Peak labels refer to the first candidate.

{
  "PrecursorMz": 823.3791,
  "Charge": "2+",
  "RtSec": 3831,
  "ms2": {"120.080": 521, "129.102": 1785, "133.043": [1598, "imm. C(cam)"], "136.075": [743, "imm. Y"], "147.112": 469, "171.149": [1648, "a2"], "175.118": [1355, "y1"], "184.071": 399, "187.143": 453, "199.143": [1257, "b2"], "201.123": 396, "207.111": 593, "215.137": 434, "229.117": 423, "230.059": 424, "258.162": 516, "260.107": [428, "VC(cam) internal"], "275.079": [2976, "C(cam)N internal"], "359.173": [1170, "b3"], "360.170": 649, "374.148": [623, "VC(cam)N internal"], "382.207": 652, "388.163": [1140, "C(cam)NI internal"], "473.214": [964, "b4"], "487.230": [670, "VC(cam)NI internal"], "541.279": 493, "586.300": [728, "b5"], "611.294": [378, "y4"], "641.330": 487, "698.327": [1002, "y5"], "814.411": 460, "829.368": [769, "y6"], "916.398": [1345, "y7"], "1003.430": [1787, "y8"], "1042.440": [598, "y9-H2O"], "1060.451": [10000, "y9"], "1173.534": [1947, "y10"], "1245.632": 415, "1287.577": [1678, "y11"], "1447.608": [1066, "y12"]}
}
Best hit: VVC(cam)NIGSSMSC(cam)YLR (0.99)
Modified residues: carbamidomethylation on C3 and carbamidomethylation on C11 | Calculated mass: 1644.7422 Da | Matched intensity: 79% | Cleavages seen: 10 of 13 | Protein: Apolipophorins (100120378, A0A7M7G5E8) | Protein positions: 2914-2927

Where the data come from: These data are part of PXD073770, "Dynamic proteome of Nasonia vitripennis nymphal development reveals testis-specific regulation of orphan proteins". Biological source: Nasonia vitripennis. The digest was prepared with trypsin. Spectra were acquired on Q Exactive HF.